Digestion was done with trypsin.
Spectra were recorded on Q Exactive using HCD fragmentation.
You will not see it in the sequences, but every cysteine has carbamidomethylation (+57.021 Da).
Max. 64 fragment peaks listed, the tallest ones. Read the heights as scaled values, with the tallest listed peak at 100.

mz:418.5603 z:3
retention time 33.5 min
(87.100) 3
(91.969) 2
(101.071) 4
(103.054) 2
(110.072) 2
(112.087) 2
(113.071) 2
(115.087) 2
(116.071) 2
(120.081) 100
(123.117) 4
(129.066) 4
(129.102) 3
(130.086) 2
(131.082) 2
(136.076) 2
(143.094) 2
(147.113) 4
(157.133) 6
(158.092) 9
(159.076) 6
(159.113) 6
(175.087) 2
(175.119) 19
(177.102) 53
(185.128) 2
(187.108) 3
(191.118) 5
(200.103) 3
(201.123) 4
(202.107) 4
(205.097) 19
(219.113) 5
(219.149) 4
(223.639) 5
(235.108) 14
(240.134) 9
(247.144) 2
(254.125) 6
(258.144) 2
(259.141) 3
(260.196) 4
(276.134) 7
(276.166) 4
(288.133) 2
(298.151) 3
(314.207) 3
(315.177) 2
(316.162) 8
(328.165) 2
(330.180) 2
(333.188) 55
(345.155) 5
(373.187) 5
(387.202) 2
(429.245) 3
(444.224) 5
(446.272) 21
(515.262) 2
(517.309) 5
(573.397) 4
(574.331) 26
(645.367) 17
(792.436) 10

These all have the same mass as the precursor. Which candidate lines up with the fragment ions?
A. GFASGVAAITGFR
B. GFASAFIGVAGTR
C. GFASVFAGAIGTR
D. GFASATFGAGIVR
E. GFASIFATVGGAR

C, that is, GFASVFAGAIGTR. Counting the matched b and y ions gives 3 for A, 5 for B, 11 for C, 3 for D and 3 for E.

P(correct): 99%
Ions assigned: int AG-CO = 101.07; immonium R-NH3 = 112.09; immonium F = 120.08; int AG = 129.07; int AS-CO = 131.08; int AI-CO = 157.13; y1-NH3 = 158.09; int AS = 159.08; int SV-CO = 159.11; y1 = 175.12; a2 = 177.10; int AI = 185.13; int SV = 187.11; int FA-CO = 191.12; int AGA = 200.10; b2 = 205.10; int FA = 219.11; int VF-CO = 219.15; y4 2+ = 223.64; int ASV-H2O = 240.13; int VF = 247.14; int ASV = 258.14; y2-NH3 = 259.14; b3 = 276.13; y2 = 276.17; y3-H2O = 315.18; y3-NH3 = 316.16; y3 = 333.19; b4-H2O = 345.16; y4-NH3 = 429.25; b5-H2O = 444.22; y4 = 446.27; y5 = 517.31; y6 = 574.33; y7 = 645.37; y8 = 792.44